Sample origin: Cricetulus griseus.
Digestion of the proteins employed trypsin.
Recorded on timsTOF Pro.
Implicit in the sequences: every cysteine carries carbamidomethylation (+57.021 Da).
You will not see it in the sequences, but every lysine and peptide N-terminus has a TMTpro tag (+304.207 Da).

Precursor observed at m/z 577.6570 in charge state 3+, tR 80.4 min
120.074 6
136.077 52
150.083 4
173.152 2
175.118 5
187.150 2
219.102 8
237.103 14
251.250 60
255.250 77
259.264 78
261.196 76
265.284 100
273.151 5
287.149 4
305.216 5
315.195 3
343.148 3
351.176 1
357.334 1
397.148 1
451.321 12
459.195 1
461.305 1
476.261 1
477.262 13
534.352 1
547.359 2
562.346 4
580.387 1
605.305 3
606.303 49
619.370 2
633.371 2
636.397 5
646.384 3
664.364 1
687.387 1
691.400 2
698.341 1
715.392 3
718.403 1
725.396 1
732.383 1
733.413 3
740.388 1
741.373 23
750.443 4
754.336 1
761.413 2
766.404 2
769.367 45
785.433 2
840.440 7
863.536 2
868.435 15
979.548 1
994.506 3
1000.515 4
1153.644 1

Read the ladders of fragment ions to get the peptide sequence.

With m/z 577.6570 and charge 3+, the precursor has a neutral mass of 1729.949 Da.

Here is the y series, read from the C-terminus and starting from water plus a proton (19.018):
y1 451.321: +432.303 = K(+304.21)
y3 636.397: +185.076 = possibly A + N, or G + Q
y4 750.443: +114.046 = N
y5 863.536: +113.093 = L/I
Taking the last y ion from MH+ leaves 867.42 = a gap, left open

From a start of one proton (1.007), the b ions read from the N-terminal end:
b2 477.262: +476.255 = possibly D + G, after taking off the terminal +304.21
b3 606.303: +129.041 = E
b4 769.367: +163.064 = Y
b5 868.435: +99.068 = V

Result: {476.255}EYVLN{185.076}K, incomplete where a mass is shown. Any L could be I.

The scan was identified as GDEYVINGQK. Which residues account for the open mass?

The gap of 476.255 is (+304.21)-GD, calculated 476.256.
The gap of 185.076 is GQ, calculated 185.080.
The whole peptide comes to 1729.950 Da, against 1729.949 measured.

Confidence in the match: confident
Identified fragments: {"136.077": "immonium Y", "305.216": "tag ion", "451.321": "y1", "477.262": "b2", "562.346": "y2-NH3", "606.303": "b3", "619.370": "y3-NH3", "636.397": "y3", "733.413": "y4-NH3", "741.373": "a4", "750.443": "y4", "769.367": "b4", "840.440": "a5", "863.536": "y5", "868.435": "b5"}